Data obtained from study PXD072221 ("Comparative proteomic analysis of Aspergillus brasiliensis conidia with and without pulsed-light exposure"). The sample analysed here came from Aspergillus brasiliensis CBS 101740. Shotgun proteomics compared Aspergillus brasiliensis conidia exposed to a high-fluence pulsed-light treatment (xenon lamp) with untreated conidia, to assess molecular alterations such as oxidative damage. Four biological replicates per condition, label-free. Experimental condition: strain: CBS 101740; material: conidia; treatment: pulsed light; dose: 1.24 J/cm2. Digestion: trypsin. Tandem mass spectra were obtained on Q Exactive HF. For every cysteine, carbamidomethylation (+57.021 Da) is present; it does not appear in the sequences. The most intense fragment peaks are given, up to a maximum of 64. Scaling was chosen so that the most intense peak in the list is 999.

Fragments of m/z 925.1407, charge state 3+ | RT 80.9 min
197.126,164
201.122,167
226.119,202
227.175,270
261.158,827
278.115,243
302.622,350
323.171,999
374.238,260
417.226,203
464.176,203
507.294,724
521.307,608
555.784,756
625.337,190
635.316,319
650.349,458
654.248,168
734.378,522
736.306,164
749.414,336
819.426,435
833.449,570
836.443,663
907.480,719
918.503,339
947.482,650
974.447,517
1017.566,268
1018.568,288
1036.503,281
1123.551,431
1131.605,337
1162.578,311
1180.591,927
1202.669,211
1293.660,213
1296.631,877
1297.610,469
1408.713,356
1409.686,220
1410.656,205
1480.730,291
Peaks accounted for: y2 at 261.158, y3 at 374.238, y4 at 521.307, y5 at 650.349, y6 at 749.414, y7 at 836.443, y8 at 907.480, y10 at 1123.551, y11 at 1180.591, y12 at 1293.660, y13 at 1408.713, b5 at 507.294, b8 at 819.426, b9 at 918.503, b10 at 1017.566, b11 at 1131.605, b14 at 1480.730, y11-H2O at 1162.578, int PQ at 226.119, int PPQ at 323.171, int NYAD at 464.176, b10 iso1 at 1018.568
Top candidate: IAPPQPSQVVNYADLGSEASVEFLNK
Posterior probability: 99%
Not ruled out: n/a
Modifications: none; Molecular formula: C124H193N31O41; Calculated mass: 2772.3970 Da; Intensity explained: 58%; Bonds covered: 16 of 25; From protein: UTP--glucose-1-phosphate uridylyltransferase (ASPBRDRAFT_59659, A0A1L9U4G0); Position in protein: 97-122; Observed mass: 2772.400 Da; Residues the ladder does not order: I1-Q5, P6-Q8, Y12-A13, S17-E18, N25-K26